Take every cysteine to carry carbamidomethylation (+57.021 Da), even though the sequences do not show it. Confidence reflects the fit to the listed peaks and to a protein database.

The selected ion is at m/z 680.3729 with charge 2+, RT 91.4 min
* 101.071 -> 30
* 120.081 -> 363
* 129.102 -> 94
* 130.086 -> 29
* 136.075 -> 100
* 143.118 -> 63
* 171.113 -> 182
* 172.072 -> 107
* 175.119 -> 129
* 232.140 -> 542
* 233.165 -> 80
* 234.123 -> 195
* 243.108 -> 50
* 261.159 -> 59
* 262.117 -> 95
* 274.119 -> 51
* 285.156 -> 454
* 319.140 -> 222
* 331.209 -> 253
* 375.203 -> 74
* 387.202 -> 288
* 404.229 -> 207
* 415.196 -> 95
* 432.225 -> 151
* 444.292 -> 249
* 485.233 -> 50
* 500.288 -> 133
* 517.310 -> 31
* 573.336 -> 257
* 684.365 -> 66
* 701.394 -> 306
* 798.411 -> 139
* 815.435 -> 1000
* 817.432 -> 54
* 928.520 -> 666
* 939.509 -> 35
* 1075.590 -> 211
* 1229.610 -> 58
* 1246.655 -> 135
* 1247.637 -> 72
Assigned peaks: Q immonium 101.071, F immonium 120.081, a2 143.118, b2 171.113, int GN 172.072, y1 175.119, y2 232.140, int FL-CO 233.165, int NF-CO 234.123, int NQ 243.108, int FL 261.159, int NF 262.117, b3 285.156, int GNF 319.140, y3 331.209, int NFL 375.203, a4 404.229, b4-NH3 415.196, b4 432.225, y4 444.292, int LNQE 485.233, y5 573.336, y6-NH3 684.365, y6 701.394, y7-NH3 798.411, y7 815.435, y8 928.520, y9 1075.590, y11 1246.655
First choice: IGNFLNQELVGR
Confidence in the match: 0.99
Modifications: none
Molecular formula: C60H98N18O18
Precursor mass error: +0.4 ppm
Bonds covered: 11 of 11
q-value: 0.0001
Source protein: Phosphatidylglycerol--prolipoprotein diacylglyceryl transferase (lgt, O25609)
Location: 156-167
Taxon: Helicobacter pylori
Neutral mass: 1358.731 Da

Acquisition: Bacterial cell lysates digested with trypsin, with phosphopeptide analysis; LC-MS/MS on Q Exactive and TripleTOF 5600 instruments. Sample conditions: organism: Helicobacter pylori. The digestion used trypsin.